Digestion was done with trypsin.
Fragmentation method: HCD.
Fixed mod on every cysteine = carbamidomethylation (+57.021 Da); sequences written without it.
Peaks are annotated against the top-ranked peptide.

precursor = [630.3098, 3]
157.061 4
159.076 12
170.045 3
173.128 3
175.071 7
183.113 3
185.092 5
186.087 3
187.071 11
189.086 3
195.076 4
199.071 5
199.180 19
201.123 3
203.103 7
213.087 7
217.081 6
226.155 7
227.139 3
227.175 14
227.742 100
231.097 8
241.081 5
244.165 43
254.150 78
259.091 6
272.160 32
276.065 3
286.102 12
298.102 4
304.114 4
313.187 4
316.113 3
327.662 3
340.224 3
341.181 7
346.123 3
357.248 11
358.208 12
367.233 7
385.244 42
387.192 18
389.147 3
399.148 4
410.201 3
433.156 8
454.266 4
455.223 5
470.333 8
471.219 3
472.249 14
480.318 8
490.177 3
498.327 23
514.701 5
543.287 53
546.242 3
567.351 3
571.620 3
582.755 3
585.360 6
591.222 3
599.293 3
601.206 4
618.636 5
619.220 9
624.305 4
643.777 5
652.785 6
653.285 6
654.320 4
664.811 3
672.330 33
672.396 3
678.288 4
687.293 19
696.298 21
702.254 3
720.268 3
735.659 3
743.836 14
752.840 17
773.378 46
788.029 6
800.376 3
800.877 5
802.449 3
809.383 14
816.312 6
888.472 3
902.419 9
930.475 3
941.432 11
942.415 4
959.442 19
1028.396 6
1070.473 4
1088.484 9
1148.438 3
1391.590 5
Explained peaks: 157.061 (internal SS-H2O) | 159.076 (b2) | 173.128 (internal IS-CO) | 175.071 (internal SS) | 183.113 (internal IS-H2O) | 186.087 (internal AN) | 187.071 (internal EG) | 189.086 (internal SE-CO) | 199.071 (internal SE-H2O) | 199.180 (internal IL-CO) | 201.123 (internal IS) | 203.103 (internal ET-CO) | 213.087 (internal ET-H2O) | 217.081 (internal SE) | 226.155 (y2-H2O) | 227.139 (y2-NH3) | 227.175 (internal IL) | 231.097 (internal ET) | 241.081 (internal EE-H2O) | 244.165 (y2) | 254.150 (b3-H2O) | 259.091 (internal EE) | 272.160 (b3) | 286.102 (internal SSE-H2O) | 298.102 (internal EEG-H2O) | 304.114 (internal SSE) | 316.113 (internal EEG) | 327.662 (y6-H2O^2) | 341.181 (y3-NH3) | 346.123 (internal SEE) | 357.248 (a4) | 358.208 (y3) | 367.233 (b4-H2O) | 385.244 (b4) | 387.192 (y7^2) | 433.156 (internal SSEE) | 455.223 (y4-NH3) | 470.333 (a5) | 471.219 (y9-H2O^2) | 472.249 (y4) | 480.318 (b5-H2O) | 498.327 (b5) | 543.287 (y5) | 567.351 (b6-H2O) | 585.360 (b6) | 624.305 (precursor-H2O^3) | 643.777 (y12-H2O^2) | 652.785 (y12^2) | 653.285 (y12^2 13C) | 654.320 (y6-H2O) | 672.330 (y6) | 672.396 (b7) | 687.293 (y13-H2O^2) | 696.298 (y13^2) | 743.836 (y14-H2O^2) | 752.840 (y14^2) | 773.378 (y7) | 800.376 (y15-H2O^2) | 800.877 (y15-NH3^2) | 809.383 (y15^2) | 902.419 (y8) | 930.475 (b9) | 941.432 (y9-H2O) | 942.415 (y9-NH3) | 959.442 (y9) | 1070.473 (y10-H2O) | 1088.484 (y10) | 1391.590 (y13)
Candidate: GTILISSEEGETEANNPK
Match confidence: 99%
Modifications: none | Elemental formula: C78H129N21O33 | Calculated mass: 1887.9062 Da | Precursor mass error: +0.7 ppm | Share of listed intensity explained: 79% | Bond coverage: 15 of 17 | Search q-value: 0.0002